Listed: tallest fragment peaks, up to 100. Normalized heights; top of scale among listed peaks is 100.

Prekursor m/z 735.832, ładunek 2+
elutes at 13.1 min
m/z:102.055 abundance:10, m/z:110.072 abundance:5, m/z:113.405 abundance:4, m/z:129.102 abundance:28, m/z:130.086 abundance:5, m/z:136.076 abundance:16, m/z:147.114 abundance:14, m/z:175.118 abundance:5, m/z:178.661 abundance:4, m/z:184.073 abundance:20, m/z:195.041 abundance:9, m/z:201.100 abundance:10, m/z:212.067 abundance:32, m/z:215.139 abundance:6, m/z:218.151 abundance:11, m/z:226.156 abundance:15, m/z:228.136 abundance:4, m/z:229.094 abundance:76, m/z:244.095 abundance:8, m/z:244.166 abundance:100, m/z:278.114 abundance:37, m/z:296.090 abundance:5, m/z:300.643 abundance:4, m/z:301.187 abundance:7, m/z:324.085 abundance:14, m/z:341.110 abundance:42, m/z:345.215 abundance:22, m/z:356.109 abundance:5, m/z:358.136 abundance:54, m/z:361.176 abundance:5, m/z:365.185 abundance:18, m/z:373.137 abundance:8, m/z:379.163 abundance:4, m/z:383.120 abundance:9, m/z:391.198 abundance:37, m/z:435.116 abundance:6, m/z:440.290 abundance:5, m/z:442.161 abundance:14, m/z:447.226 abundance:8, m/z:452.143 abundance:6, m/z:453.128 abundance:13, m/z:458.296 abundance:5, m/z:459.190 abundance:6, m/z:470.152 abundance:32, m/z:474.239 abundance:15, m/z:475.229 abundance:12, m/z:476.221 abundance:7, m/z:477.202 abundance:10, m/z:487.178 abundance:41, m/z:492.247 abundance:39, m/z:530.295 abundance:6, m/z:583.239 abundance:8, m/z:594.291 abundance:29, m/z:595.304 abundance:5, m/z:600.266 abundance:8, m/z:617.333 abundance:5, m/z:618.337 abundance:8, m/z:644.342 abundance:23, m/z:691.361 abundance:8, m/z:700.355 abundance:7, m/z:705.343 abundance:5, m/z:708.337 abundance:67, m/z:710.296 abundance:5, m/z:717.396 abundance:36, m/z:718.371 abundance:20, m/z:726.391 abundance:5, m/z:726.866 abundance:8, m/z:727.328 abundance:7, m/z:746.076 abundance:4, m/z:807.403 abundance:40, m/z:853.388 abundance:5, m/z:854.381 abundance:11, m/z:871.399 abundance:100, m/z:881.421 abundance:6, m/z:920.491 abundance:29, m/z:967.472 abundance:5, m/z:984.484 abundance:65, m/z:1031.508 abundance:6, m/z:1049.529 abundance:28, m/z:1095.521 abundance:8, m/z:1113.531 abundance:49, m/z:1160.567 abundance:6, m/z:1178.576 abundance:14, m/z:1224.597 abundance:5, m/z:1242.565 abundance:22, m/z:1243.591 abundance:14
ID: NNEELYNTQM(ox)AK
P(correct): 99%
Monoisotopic mass: 1469.6457 Da; Bonds covered: 9 of 11; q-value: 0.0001; Precursor neutral mass: 1469.649 Da
Explained peaks: immonium E = 102.055 | y1-H2O = 129.102 | y1-NH3 = 130.086 | immonium Y = 136.076 | y1 = 147.114 | a2 = 201.100 | b2-NH3 = 212.067 | y2 = 218.151 | b2 = 229.094 | NE internal = 244.095 | YN internal = 278.114 | y3-CH4SO = 301.187 | b3-NH3 = 341.110 | b3 = 358.136 | y3 = 365.185 | NEE internal = 373.137 | YNT internal = 379.163 | LYN internal = 391.198 | b4-NH3 = 470.152 | y4-NH3 = 476.221 | b4 = 487.178 | LYNT internal = 492.247 | y5-CH4SO = 530.295 | b5-NH3 = 583.239 | y5 = 594.291 | b5 = 600.266 | y6-CH4SO = 644.342 | y6 = 708.337 | p-NH3++ = 727.328 | y7-CH4SO = 807.403 | y7-H2O = 853.388 | y7-NH3 = 854.381 | y7 = 871.399 | y8-CH4SO = 920.491 | y8-NH3 = 967.472 | y8 = 984.484 | y9-CH4SO = 1049.529 | y9-H2O = 1095.521 | y9 = 1113.531 | y10-CH4SO = 1178.576 | y10 = 1242.565

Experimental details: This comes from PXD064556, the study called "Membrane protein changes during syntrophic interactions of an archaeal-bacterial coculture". The study's record names Nitratidesulfovibrio vulgaris str. Hildenborough and Methanococcus maripaludis S2. Recorded for this sample: treatment: monoculture; material: whole cells; medium: CCMA medium, anaerobic, 37 °C; time: stationary phase. Protein cleavage by trypsin. Fragment spectra were generated by HCD and measured on Orbitrap Exploris 480.